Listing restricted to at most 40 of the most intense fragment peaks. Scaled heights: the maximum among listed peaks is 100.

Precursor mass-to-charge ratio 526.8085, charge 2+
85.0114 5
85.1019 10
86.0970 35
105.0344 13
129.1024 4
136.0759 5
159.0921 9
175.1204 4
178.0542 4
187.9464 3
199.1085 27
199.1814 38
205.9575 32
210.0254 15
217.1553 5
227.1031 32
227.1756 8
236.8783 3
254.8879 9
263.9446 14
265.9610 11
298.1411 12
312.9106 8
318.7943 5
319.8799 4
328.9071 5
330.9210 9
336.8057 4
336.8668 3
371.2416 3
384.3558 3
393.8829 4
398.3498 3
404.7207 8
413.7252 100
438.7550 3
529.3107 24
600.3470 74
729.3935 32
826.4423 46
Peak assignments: 175.1204 y1; 371.2416 y3; 529.3107 y5; 600.3470 y6; 729.3935 y7; 826.4423 y8; 413.7252 y8^2; 227.1756 b2; 404.7207 y8-H2O^2; 199.1814 a2; 199.1085 int(PE-CO); 227.1031 int(PE); 298.1411 int(PEA); 86.0970 immonium L/I
Peptide: LLPEASAPVR
Assignment confidence: 0.99
Other contenders: n/a
Modified residues: none; Calculated monoisotopic mass: 1051.6026 Da; Mass error: -0.1 ppm; Bond coverage: 6 of 9; Protein: Uncharacterized protein (Tc00.1047053509769.120, Q4DKU1); Residues: 628-637; Taxon: Trypanosoma cruzi; Observed mass: 1051.602 Da; Residues the ladder does not order: S6-A7, P8-V9

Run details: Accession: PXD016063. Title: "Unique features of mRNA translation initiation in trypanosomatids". The study covers Leishmania tarentolae and Trypanosoma cruzi strain CL Brener. Protease used: trypsin. The mass spectrometer used for acquisition was Q Exactive.